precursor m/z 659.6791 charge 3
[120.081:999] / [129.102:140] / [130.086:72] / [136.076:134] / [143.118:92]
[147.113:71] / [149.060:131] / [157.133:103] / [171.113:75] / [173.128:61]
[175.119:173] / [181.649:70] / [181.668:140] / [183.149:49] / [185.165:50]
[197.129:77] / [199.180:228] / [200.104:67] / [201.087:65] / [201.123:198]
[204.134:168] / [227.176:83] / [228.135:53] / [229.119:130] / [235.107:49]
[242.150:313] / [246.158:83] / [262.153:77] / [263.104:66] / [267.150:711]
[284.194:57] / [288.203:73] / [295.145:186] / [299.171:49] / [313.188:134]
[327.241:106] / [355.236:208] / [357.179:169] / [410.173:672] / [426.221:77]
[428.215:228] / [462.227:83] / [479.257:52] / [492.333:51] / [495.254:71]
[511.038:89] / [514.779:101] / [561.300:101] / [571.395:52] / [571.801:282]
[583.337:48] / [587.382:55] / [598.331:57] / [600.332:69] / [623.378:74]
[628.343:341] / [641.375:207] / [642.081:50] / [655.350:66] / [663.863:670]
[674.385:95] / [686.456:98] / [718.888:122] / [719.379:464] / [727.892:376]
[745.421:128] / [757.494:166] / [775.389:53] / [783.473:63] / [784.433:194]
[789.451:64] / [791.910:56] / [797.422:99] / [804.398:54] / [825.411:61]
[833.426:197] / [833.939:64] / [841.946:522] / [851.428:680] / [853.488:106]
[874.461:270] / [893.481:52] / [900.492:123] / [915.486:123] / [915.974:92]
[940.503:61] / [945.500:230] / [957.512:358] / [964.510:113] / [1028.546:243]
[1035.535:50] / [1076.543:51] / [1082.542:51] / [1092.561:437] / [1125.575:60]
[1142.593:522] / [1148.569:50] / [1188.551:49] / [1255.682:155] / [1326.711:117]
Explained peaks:
120.081: immonium F
129.102: y1-18
130.086: y1-17
143.118: GI-28 internal
147.113: y1
171.113: GI internal
200.104: QA internal
201.123: DL-28 internal
204.134: y2
228.135: IN internal
229.119: DL internal
235.107: FD-28 internal
242.150: LQ internal
263.104: FD internal
267.150: a2
295.145: b2
299.171: AIN internal
313.188: LQA internal
357.179: DLQ internal
410.173: b3
428.215: DLQA internal
479.257: y10^2
514.779: y11^2
571.801: y12^2
600.332: y6
628.343: y13^2
655.350: y14-17^2
663.863: y14^2
718.888: y15-18^2
719.379: y15-17^2
727.892: y15^2
784.433: y16^2
833.426: y17-17^2
841.946: y17^2
900.492: y9
915.486: y18^2
957.512: y10
1028.546: y11
1125.575: y12-17
1142.593: y12
1255.682: y13
1326.711: y14
Best hit: FFDLQAINAGGSRPEGIGK [near certain]
Chemical formula: C88H137N25O27
Mass error: +2.0 ppm
Matched intensity: 61%
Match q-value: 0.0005
Protein match: Probable fatty oxidation protein FadB (fadB, O53872)
Precursor neutral mass: 1976.015 Da
Termini: one end was not made by the enzyme

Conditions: The specimen is from Mycobacterium tuberculosis H37Rv. Digested with trypsin. Run on Orbitrap Eclipse.